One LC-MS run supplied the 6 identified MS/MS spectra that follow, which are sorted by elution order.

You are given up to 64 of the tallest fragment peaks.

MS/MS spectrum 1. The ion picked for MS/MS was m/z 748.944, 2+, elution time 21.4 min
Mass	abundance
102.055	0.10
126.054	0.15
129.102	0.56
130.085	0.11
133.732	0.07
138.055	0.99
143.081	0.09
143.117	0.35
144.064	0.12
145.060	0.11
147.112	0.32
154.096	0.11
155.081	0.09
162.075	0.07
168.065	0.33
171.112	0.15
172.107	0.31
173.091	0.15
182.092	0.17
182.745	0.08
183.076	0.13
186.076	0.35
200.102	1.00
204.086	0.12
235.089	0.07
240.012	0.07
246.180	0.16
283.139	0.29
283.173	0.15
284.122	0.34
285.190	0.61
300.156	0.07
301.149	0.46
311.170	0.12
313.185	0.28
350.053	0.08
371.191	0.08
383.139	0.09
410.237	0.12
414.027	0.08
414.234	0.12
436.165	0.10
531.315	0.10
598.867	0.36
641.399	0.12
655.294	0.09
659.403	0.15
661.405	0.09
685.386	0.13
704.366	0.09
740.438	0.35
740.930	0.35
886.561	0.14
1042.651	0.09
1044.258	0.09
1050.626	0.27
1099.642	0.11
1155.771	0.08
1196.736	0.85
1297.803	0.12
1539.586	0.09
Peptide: QATPGGVVKKGEVVK (0.99)
Organism: Bacillus subtilis
Stretches of unproven order: Q1-A2, P4-G5, G6-V7, V8-K9, G11-V13
Ions assigned: 147.112 y1, 246.180 y2, 531.315 y5, 659.403 y6, 886.561 y8, 1042.651 y10, 1196.736 y12, 598.867 y12++, 200.102 b2, 301.149 b3, 129.102 y1-H2O, 130.085 y1-NH3, 641.399 y6-H2O, 182.092 b2-H2O, 183.076 b2-NH3, 283.139 b3-H2O, 284.122 b3-NH3, 172.107 a2, 740.438 precursor-NH3++, 155.081 int. PG, 173.091 int. AT, 311.170 int. PGGV, 313.185 int. GGVV, 410.237 int. PGGVV, 414.234 int. KGEV, 102.055 imm(E)

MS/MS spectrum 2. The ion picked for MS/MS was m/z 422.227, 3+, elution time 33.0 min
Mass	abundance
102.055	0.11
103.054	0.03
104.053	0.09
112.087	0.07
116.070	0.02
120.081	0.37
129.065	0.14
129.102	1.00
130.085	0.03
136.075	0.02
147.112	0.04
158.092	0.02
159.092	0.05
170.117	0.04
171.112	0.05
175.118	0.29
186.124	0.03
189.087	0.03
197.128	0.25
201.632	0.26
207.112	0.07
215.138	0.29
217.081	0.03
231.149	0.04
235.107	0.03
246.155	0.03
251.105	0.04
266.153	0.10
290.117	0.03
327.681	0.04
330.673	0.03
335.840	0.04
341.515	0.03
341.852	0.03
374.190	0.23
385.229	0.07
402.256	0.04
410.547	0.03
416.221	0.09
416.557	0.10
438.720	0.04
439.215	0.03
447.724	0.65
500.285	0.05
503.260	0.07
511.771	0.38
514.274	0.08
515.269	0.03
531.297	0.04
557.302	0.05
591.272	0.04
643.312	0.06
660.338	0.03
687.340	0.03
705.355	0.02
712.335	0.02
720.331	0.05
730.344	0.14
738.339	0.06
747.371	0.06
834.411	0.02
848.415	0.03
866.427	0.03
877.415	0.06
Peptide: EIKFSEEARR (0.99)
Organism: Bacillus subtilis
Stretches of unproven order: E1-I2, A8-R9
Ions assigned: 175.118 y1, 402.256 y3, 201.632 y3++, 531.297 y4, 266.153 y4++, 660.338 y5, 330.673 y5++, 747.371 y6, 374.190 y6++, 447.724 y7++, 511.771 y8++, 341.515 y8+++, 158.092 y1-NH3, 385.229 y3-NH3, 514.274 y4-NH3, 643.312 y5-NH3, 730.344 y6-NH3, 877.415 y7-NH3, 438.720 y7-H2O++, 439.215 y7-NH3++, 503.260 y8-NH3++, 500.285 b4-H2O, 102.055 a1, 215.138 a2, 416.221 precursor-H2O+++, 189.087 int. SE-CO, 207.112 int. FS-CO, 217.081 int. SE, 235.107 int. FS, 112.087 imm(R-NH3), 120.081 imm(F), 341.852 y8+++ 13C, 416.557 precursor-H2O+++ 13C

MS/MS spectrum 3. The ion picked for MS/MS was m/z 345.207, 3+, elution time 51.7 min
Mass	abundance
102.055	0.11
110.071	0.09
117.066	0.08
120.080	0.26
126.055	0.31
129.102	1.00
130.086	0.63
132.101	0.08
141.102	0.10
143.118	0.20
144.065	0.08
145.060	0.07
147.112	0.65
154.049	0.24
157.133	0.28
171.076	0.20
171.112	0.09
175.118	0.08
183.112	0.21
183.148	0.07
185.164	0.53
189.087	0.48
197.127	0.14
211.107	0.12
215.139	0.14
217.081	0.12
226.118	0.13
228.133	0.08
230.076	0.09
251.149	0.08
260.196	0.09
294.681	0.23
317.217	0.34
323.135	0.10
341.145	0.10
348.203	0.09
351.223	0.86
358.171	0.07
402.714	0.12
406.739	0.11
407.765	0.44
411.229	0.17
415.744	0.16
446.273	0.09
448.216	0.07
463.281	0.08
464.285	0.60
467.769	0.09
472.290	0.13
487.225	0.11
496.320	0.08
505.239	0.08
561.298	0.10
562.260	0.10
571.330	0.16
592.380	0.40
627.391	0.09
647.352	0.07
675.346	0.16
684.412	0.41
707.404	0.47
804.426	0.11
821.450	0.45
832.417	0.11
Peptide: VLNDKFGIK (0.99)
Organism: Bacillus subtilis
Stretches of unproven order: none
Ions assigned: 147.112 y1, 260.196 y2, 317.217 y3, 464.285 y4, 592.380 y5, 707.404 y6, 821.450 y7, 411.229 y7++, 467.769 y8++, 129.102 y1-H2O, 130.086 y1-NH3, 446.273 y4-H2O, 804.426 y7-NH3, 402.714 y7-NH3++, 185.164 a2, 358.171 int. NDK, 448.216 int. DKFG, 505.239 int. NDKF, 120.080 imm(F)

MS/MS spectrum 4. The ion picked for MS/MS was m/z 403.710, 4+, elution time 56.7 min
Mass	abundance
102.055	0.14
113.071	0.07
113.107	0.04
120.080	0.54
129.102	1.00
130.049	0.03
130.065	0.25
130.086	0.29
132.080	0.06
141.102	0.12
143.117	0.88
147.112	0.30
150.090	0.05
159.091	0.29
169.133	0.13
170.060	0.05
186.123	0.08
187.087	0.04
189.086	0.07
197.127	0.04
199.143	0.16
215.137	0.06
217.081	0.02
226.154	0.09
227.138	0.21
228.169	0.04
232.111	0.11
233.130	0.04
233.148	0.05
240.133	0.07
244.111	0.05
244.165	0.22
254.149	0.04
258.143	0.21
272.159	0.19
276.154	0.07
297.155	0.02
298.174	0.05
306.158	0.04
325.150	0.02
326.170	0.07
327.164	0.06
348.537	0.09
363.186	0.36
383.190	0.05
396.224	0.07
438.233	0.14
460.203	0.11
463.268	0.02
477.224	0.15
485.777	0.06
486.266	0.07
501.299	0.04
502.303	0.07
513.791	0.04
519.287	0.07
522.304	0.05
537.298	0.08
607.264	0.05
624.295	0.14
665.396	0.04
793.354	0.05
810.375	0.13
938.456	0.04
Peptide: M(ox)LEGKVKWFNSEK (0.99)
Organism: Bacillus subtilis
Stretches of unproven order: M1-K7
Ions assigned: 147.112 y1, 276.154 y2, 363.186 y3, 477.224 y4, 624.295 y5, 810.375 y6, 129.102 y1-H2O, 130.086 y1-NH3, 258.143 y2-H2O, 460.203 y4-NH3, 607.264 y5-NH3, 793.354 y6-NH3, 197.127 b2-CH4SO, 326.170 b3-CH4SO, 383.190 b4-CH4SO, 233.130 a2, 102.055 imm(E), 120.080 imm(F), 159.091 imm(W)

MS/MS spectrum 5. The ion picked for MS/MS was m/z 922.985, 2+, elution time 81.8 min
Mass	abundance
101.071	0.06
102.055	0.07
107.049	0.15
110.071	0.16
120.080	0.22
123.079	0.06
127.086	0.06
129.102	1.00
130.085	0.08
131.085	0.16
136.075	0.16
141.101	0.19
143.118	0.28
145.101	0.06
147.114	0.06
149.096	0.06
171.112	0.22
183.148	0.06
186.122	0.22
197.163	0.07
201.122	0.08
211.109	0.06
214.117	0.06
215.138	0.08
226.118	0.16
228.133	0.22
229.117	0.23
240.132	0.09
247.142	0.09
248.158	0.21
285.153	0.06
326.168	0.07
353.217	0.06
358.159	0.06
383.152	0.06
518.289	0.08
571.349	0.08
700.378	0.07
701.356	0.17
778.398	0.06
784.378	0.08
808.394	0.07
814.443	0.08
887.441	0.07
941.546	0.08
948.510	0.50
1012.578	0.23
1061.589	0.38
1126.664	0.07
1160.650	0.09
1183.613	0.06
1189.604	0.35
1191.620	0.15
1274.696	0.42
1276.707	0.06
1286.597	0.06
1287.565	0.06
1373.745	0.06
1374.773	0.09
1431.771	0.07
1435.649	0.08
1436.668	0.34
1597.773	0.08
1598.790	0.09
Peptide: AVEDGVNVIGLTRGTDTK (0.90)
Organism: Bacillus subtilis
Stretches of unproven order: A1-V2, E3-G5, G10-L11, T12-D16
Ions assigned: 147.114 y1, 248.158 y2, 778.398 y7, 948.510 y9, 1061.589 y10, 1160.650 y11, 1274.696 y12, 1373.745 y13, 171.112 b2, 784.378 b8, 129.102 y1-H2O, 130.085 y1-NH3, 143.118 a2, 102.055 imm(E)

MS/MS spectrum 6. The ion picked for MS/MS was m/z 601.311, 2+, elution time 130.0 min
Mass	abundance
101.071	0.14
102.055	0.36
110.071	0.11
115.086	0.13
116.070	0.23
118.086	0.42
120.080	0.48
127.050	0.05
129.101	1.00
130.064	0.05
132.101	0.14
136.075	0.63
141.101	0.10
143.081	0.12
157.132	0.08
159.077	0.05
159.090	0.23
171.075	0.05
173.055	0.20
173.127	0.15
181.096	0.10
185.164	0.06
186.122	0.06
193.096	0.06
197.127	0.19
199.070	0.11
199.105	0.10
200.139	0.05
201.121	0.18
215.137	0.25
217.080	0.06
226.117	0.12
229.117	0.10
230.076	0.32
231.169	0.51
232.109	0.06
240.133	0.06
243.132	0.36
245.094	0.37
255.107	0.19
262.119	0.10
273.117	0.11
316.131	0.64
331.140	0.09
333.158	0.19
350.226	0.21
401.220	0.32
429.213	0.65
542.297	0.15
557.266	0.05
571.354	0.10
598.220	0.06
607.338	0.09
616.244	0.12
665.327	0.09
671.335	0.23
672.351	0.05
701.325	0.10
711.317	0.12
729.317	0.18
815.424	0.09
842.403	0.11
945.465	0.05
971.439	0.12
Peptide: GDGAPM(ox)AIIELV (0.98)
Organism: Bacillus subtilis
Stretches of unproven order: G1-D2, A4-A7
Ions assigned: 118.086 y1, 231.169 y2, 173.055 b2, 230.076 b3, 616.244 b7, 729.317 b8, 842.403 b9, 971.439 b10, 598.220 b7-H2O, 711.317 b8-H2O, 701.325 a8, 102.055 imm(E)

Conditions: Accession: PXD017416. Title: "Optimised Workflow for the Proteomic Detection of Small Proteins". Taxon: Bacillus subtilis subsp. subtilis str. 168. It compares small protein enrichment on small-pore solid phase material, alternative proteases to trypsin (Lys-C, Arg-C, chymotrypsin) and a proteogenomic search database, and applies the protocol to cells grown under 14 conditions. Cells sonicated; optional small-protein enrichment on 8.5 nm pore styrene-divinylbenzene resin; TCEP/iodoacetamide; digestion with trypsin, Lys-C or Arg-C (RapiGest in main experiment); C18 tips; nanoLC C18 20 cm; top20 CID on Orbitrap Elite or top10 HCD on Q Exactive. Digested with trypsin. Fragmentation was done with HCD.